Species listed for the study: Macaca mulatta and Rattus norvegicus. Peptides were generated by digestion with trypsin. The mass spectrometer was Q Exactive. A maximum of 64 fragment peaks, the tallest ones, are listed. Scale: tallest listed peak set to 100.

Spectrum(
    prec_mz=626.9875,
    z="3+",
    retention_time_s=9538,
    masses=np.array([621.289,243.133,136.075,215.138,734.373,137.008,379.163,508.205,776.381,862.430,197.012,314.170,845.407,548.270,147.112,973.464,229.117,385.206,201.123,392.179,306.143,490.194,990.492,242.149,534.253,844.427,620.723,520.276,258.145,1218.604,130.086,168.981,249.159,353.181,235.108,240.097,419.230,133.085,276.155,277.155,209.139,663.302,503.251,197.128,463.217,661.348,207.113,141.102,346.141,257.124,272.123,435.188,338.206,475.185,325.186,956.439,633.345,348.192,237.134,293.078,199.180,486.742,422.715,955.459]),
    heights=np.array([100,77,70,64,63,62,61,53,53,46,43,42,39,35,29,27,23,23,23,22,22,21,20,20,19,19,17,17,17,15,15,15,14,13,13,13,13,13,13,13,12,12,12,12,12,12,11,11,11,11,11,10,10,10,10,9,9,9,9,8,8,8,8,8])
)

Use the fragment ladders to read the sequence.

The precursor ion at m/z 626.9875 carries charge 3+, so its neutral mass is 1877.941 Da.

Series: y; read from: C-terminus; start: water plus a proton (19.018):
y1 147.112: +128.094 = K
y2 276.155: +129.043 = E
y3 379.163: +103.008 = C
y4 508.205: +129.042 = E
y5 621.289: +113.084 = L/I
y6 734.373: +113.084 = L/I
y7 862.430: +128.057 = Q
y8 990.492: +128.062 = Q
y10 1218.604: +228.112 = a gap (could be D + L/I, or E + V, or M + P, in either order)
From the last y ion to the whole peptide (MH+): 660.34 = residues left unassigned

b series from the N-terminal end, starting value H+ (1.007):
b2 243.133: +242.126 = a gap (could be E + L/I, or K + N, in either order)
b3 314.170: +71.037 = A
b4 385.206: +71.036 = A
b5 548.270: +163.064 = Y
b6 661.348: +113.078 = L/I
b7 776.381: +115.033 = D

Given the precursor mass, the b ion at 776.381 and the y ion at 990.492 break bonds that are 113.08 apart: L/I

These singly charged ions give only part of the sequence: <gap 242.126>AAYLDLQQLLECEK. L = Leu or Ile.

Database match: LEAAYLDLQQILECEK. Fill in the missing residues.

- LE: calculated 242.127, observed 242.126
Its calculated mass is 1877.944 Da, and the precursor gives 1877.941.

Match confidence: almost certain
Peaks accounted for:
m/z 621.289: y5
m/z 243.133: b2
m/z 136.075: imm. Y
m/z 215.138: a2
m/z 734.373: y6
m/z 379.163: y3
m/z 508.205: y4
m/z 776.381: b7
m/z 862.430: y7
m/z 314.170: b3
m/z 845.407: y7-NH3
m/z 548.270: b5
m/z 147.112: y1
m/z 973.464: y8-NH3
m/z 229.117: LD internal
m/z 385.206: b4
m/z 201.123: LD-CO internal
m/z 392.179: YLD internal
m/z 306.143: AAY internal
m/z 490.194: y4-H2O
m/z 990.492: y8
m/z 242.149: LQ internal
m/z 844.427: y7-H2O
m/z 520.276: a5
m/z 258.145: y2-H2O
m/z 1218.604: y10
m/z 130.086: y1-NH3
m/z 249.159: YL-CO internal
m/z 235.108: AY internal
m/z 419.230: AAYL internal
m/z 276.155: y2
m/z 277.155: YL internal
m/z 463.217: AYLD internal
m/z 661.348: b6
m/z 207.113: AY-CO internal
m/z 346.141: LEC internal
m/z 257.124: QQ internal
m/z 272.123: EAA internal
m/z 435.188: EAAY internal
m/z 475.185: LECE internal
m/z 348.192: AYL internal
m/z 486.742: y8-H2O++
m/z 422.715: y7-H2O++